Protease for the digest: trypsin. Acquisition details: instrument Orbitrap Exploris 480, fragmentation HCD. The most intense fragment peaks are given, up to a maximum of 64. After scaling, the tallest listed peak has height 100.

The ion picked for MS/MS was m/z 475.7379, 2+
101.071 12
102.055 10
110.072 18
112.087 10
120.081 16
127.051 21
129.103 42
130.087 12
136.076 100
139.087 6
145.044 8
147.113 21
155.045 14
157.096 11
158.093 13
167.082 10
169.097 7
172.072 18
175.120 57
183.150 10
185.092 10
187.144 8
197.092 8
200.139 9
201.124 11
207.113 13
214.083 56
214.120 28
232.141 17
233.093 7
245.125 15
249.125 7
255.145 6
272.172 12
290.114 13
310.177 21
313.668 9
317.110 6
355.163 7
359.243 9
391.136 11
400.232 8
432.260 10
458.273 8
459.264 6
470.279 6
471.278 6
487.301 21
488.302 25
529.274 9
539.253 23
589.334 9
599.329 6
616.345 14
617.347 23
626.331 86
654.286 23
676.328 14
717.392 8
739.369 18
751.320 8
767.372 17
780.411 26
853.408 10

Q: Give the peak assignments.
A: 175.12 = y1 +R, 359.24 = y3 +AL, 487.30 = y4 +Q, 616.35 = y5 +E, 172.07 = b2 +GN, 158.09 = y1-NH3, 470.28 = y4-NH3, 155.05 = b2-NH3, 101.07 = imm Q, 102.06 = imm E, 112.09 = imm R-NH3, 136.08 = imm Y

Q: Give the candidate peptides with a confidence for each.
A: GNYEQALR (almost certain)

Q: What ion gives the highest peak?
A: At m/z 136.076 the ion is imm Y, which denotes the immonium ion of tyrosine.

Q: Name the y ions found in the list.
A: y1, y3, y4 and y5.

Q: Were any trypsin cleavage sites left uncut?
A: Missed cleavages: none.